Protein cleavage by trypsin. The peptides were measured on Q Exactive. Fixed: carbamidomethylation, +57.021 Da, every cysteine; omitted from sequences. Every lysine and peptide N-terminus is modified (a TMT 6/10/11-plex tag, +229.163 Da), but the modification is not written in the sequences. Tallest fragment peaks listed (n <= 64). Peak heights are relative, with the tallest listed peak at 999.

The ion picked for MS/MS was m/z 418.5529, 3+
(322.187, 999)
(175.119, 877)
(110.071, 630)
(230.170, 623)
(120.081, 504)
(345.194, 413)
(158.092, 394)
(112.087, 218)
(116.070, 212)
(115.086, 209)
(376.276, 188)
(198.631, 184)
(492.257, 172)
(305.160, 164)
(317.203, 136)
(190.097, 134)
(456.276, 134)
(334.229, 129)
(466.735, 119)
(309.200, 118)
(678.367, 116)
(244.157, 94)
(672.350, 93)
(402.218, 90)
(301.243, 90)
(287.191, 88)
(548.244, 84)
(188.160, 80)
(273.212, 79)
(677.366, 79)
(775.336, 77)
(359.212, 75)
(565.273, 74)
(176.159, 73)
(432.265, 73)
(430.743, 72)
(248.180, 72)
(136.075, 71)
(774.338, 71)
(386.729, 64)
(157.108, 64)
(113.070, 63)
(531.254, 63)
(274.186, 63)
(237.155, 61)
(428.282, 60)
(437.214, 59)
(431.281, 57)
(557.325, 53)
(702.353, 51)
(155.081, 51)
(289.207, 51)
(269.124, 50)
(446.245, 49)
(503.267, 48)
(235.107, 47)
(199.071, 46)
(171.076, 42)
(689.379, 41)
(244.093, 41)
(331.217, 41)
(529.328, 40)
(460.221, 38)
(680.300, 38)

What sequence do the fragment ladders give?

The precursor's neutral mass is 1252.637 Da, given m/z 418.5529 and charge 3+.

y ions in order from the C-terminus, measured from water plus a proton (19.018):
y1 175.119: +156.101 = R
y2 322.187: +147.068 = F
y3 437.214: +115.027 = D
y4 565.273: +128.059 = Q
y5 680.300: +115.027 = D
Last y ion to MH+: 573.34 = an unassigned stretch

The b series is read from the N-terminus and starts from a proton (1.007):
b1 317.203: +316.196 = S with the terminal +229.16
b? 689.379: +372.176 = a gap consistent with W + W

Between the cleavages of b 317.203 and y 680.300, by the precursor mass: 257.15 = tentatively R + T, order unknown

Putting the steps together: S[257.15]DQDFR. This is not a full sequence.

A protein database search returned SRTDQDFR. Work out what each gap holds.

257.15 Da is RT, whose residues add up to 257.149.
Total: 1252.636 Da calculated, 1252.637 Da from the precursor.

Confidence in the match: 0.99
Annotated peaks: imm. R-NH3 (112.09) | imm. F (120.08) | y1-H2O (157.11) | y1-NH3 (158.09) | y1 (175.12) | whole tag (230.17) | b2(2+) (237.16) | int(DQ) (244.09) | a1 (289.21) | y2-NH3 (305.16) | b1 (317.20) | y2 (322.19) | b4(2+) (345.19) | y3 (437.21) | b2-NH3 (456.28) | y7-H2O(2+) (460.22) | b6(2+) (466.74) | y4-NH3 (548.24) | b3-NH3 (557.33) | y4 (565.27) | b4-NH3 (672.35) | y5 (680.30) | b4 (689.38)